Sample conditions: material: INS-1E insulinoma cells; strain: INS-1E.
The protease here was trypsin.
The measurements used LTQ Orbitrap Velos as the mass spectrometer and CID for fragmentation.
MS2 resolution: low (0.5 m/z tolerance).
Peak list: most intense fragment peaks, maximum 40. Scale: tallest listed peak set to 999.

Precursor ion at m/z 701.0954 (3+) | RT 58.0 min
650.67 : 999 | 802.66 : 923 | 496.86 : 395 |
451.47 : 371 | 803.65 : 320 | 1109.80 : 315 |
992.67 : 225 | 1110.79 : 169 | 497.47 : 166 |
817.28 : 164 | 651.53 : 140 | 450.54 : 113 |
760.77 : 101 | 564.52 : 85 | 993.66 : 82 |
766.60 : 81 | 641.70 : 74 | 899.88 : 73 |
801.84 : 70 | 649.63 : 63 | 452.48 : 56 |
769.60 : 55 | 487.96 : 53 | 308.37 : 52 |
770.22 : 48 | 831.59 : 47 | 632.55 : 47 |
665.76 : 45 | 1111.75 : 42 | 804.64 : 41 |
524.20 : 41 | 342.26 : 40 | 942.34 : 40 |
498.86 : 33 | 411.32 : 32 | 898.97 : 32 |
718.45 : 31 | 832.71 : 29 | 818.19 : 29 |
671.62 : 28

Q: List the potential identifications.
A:
1. (+304.21)-TLLGLPPLPEDSIK(+304.21), secure

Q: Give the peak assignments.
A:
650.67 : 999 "y9²⁺" | 802.66 : 923 "b5" | 496.86 : 395 "y6²⁺" |
451.47 : 371 "y1" | 803.65 : 320 "b5 M+1" | 1109.80 : 315 "b8" |
992.67 : 225 "y6" | 1110.79 : 169 "b8 M+1" | 497.47 : 166 "unknown" |
817.28 : 164 "b13-H2O²⁺" | 651.53 : 140 "y3" | 450.54 : 113 "b6²⁺" |
760.77 : 101 "b12-H2O²⁺" | 564.52 : 85 "y2" | 993.66 : 82 "y6 M+1" |
766.60 : 81 "y4" | 641.70 : 74 "unknown" | 899.88 : 73 "unknown" |
801.84 : 70 "unknown" | 649.63 : 63 "unknown" | 452.48 : 56 "y1 M+1" |
769.60 : 55 "b12²⁺" | 487.96 : 53 "unknown" | 308.37 : 52 "unknown" |
770.22 : 48 "unknown" | 831.59 : 47 "unknown" | 632.55 : 47 "b3" |
665.76 : 45 "unknown" | 1111.75 : 42 "unknown" | 804.64 : 41 "unknown" |
524.20 : 41 "unknown" | 342.26 : 40 "unknown" | 942.34 : 40 "unknown" |
498.86 : 33 "b7²⁺" | 411.32 : 32 "unknown" | 898.97 : 32 "unknown" |
718.45 : 31 "unknown" | 832.71 : 29 "unknown" | 818.19 : 29 "unknown" |
671.62 : 28 "b4-H2O"

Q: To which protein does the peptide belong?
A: Striatin-interacting protein 1 (Strip1, G3V8E2, Rattus norvegicus), residues 368 to 381.

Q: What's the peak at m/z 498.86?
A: At m/z 498.86 the ion is b7²⁺, which denotes the first 7 residues (TLLGLPP), charge 2+.